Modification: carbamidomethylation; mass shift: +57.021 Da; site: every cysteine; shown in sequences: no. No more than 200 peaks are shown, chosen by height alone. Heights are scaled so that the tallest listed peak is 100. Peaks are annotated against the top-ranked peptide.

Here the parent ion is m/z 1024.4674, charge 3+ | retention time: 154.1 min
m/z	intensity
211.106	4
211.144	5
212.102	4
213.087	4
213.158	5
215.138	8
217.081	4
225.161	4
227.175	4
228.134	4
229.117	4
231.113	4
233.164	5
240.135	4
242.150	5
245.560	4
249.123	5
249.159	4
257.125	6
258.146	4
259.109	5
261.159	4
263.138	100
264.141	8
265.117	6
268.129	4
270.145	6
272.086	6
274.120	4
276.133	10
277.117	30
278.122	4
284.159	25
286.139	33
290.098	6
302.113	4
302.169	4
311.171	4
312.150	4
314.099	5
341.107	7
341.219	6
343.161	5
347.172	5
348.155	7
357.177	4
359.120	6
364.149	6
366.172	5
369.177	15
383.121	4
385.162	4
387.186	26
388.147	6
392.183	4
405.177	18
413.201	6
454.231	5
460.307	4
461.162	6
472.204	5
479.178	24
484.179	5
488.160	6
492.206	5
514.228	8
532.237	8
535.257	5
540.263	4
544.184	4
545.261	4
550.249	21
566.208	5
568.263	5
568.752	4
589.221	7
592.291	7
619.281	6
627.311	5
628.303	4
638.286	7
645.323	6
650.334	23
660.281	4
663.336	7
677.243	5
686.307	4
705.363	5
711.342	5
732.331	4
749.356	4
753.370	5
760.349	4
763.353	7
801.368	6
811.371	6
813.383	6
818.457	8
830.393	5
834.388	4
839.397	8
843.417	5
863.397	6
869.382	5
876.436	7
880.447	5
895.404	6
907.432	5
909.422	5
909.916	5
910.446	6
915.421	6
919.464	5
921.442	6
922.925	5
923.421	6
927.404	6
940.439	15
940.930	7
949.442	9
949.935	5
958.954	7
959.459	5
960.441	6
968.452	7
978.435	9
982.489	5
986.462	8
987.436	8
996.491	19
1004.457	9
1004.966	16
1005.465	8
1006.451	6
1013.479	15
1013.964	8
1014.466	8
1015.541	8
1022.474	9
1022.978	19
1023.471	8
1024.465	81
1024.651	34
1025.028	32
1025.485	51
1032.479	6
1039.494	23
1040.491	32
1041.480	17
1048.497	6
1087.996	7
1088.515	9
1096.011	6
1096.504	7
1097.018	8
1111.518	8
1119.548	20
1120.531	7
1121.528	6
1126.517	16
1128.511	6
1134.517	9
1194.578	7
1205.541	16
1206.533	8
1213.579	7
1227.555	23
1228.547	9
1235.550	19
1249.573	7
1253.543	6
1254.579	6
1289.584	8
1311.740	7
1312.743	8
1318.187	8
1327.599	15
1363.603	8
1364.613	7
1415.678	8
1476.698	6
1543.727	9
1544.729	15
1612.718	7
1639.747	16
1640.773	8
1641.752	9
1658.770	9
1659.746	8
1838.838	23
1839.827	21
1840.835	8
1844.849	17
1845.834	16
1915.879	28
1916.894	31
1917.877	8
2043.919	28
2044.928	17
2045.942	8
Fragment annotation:
y2 +FP 263.138
y11 1227.555
y24+++ 923.421
b5 568.263
b11 1205.541
b13 +PI 1415.678
b14 +Q 1543.727
b15 +D 1658.770
b16 +W 1844.849
b16++ 922.925
b17 +A 1915.879
b18 +Q 2043.919
b18++ 1022.474
b19++ +F 1096.011
y26-H2O++ 1476.698
b3-H2O 286.139
b4-H2O 387.186
b5-H2O 550.249
b6-H2O 663.336
b9-H2O 949.442
b14-H2O++ 763.353
b15-H2O 1640.773
b15-NH3 1641.752
b18-H2O++ 1013.479
b18-NH3++ 1013.964
a5 540.263
p+++ 1024.465
SDS-H2O internal 272.086
SDS internal 290.098
LDN internal 343.161
AQF internal 347.172
IQD internal 357.177
FES internal 364.149
DNGT internal 388.147
YLD internal 392.183
QFE internal 405.177
PIQD internal 454.231
FESD internal 479.178
QFES internal 492.206
PIQDWA internal 711.342
y2 13C 264.141
b18-NH3++ 13C 1014.466
b18++ 13C 1022.978
b18++ 13C2 1023.471
b19++ 13C 1096.504
b14 13C 1544.729
b17 13C 1916.894
b18 13C 2044.928
b18 13C2 2045.942
Candidate: TTTTYLDNGTHPIQDWAQFESDSSLFP - fairly high, 90%
Modified residues: none | Calculated monoisotopic mass: 3070.3832 Da | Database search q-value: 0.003 | Protein's organism: Mus musculus

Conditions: Taxon: Mus musculus. Sample details: material: whole brain; genotype: wild type (Grb2 fl/fl control). The proteins underwent trypsin digestion. Note that the data were acquired on Q Exactive Plus with HCD fragmentation.